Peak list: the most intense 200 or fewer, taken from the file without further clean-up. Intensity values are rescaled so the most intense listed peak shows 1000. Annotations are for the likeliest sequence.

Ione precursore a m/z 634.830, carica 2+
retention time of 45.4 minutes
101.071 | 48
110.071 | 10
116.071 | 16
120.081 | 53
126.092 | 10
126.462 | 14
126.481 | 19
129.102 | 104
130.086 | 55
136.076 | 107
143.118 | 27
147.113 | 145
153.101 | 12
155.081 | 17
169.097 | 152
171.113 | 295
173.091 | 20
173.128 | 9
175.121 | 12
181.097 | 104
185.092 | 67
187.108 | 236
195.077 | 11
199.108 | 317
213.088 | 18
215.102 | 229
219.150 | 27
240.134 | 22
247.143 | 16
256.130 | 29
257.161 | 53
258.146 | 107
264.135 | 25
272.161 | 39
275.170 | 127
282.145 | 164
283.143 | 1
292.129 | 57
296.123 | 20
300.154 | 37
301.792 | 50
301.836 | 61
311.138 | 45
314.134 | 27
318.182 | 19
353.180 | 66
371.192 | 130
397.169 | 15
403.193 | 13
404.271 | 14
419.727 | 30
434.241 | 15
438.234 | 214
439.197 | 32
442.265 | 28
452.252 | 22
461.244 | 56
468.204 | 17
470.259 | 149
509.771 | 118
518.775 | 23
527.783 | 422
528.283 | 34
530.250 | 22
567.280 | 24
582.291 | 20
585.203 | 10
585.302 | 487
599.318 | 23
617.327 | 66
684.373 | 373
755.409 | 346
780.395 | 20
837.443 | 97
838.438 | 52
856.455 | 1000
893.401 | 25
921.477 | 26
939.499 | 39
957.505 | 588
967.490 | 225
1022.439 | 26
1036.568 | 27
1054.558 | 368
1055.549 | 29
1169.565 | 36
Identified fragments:
mz,ion
147.113,y1 +K
275.170,y2 +Q
438.234,y3 +Y
585.302,y4 +F
684.373,y5 +V
755.409,y6 +A
856.455,y7 +T
957.505,y8 +T
1054.558,y9 +P
527.783,y9++
215.102,b2 +VD
129.102,y1-H2O
130.086,y1-NH3
257.161,y2-H2O
258.146,y2-NH3
419.727,y7-H2O++
939.499,y8-H2O
518.775,y9-H2O++
567.280,b6-H2O
187.108,a2
143.118,internal-AV-CO
155.081,internal-TA-H2O
171.113,internal-AV
173.091,internal-TA
181.097,internal-PT-H2O
185.092,internal-DP-CO
199.108,internal-PT
213.088,internal-DP
219.150,internal-VF-CO
247.143,internal-VF
264.135,internal-YQ-CO
272.161,internal-TAV
282.145,internal-PTT-H2O
283.143,internal-FY-CO
292.129,internal-YQ
296.123,internal-DPT-H2O
300.154,internal-PTT
311.138,internal-FY
314.134,internal-DPT
318.182,internal-AVF
371.192,internal-PTTA
439.197,internal-FYQ
470.259,internal-PTTAV
617.327,internal-PTTAVF
101.071,immonium Q
120.081,immonium F
136.076,immonium Y
528.283,y9++ isotope
Ranking:
  VDPTTAVFYQK - very strong
Mods: none; Backbone bonds with an ion: 9 of 10; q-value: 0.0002; Protein's organism: Sordaria macrospora

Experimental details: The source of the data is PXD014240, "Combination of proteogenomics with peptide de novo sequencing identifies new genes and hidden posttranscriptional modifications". This one is from Sordaria macrospora. Sample details: strain: R19027 (wild type); genotype: wild type; genome: PRJNA391581; material: mycelium; time: 7 days; medium: BMM liquid medium; method: trypsin digestion, pH 8. Proteolysis was carried out with trypsin.